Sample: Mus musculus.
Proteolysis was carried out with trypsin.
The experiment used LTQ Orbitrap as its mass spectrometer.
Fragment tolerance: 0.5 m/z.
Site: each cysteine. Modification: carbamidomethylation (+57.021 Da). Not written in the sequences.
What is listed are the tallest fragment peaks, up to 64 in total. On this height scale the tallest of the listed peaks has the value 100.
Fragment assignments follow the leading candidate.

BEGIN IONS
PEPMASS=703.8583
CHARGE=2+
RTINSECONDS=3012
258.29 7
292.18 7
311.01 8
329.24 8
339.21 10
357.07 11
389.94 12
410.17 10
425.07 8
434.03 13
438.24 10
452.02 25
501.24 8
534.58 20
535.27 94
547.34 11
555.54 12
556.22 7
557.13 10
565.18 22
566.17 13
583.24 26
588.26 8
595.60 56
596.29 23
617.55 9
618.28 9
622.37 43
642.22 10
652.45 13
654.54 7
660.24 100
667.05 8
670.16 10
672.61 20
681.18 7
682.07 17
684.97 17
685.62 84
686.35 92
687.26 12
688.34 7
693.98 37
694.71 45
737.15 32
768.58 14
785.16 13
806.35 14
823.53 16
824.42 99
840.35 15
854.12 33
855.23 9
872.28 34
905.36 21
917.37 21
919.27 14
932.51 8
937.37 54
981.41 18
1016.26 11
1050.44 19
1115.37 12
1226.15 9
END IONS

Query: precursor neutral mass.
1405.702 Da [(m/z − 1.00728) × 2].

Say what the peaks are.
y(7) (824.42) | y(4) (535.27) | y(8) (937.37) | p-H2O 2+ (694.71) | y(5) (622.37) | b(8) (872.28) | y(6) (737.15) | b(5) (583.24) | b(5)-H2O (565.18) | y(9) (1050.44) | y(8)-H2O (919.27) | y(7)-H2O (806.35) | b(7) (785.16) | b(3) (357.07) | b(6) (670.16) | b(3)-H2O (339.21) | y(3) (438.24) | a(3) (329.24)

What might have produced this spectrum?
ENLLLSDSPPCR(+6.02)
ID confidence: 0.99
Not ruled out: none

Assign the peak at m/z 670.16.
It is b(6) at m/z 670.16: the first 6 residues (ENLLLS), charge 1+.

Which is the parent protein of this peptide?
Rho-associated protein kinase 2 (Rock2, P70336), residues 418 to 429.

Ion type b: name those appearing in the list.
b3, b5, b6, b7 and b8.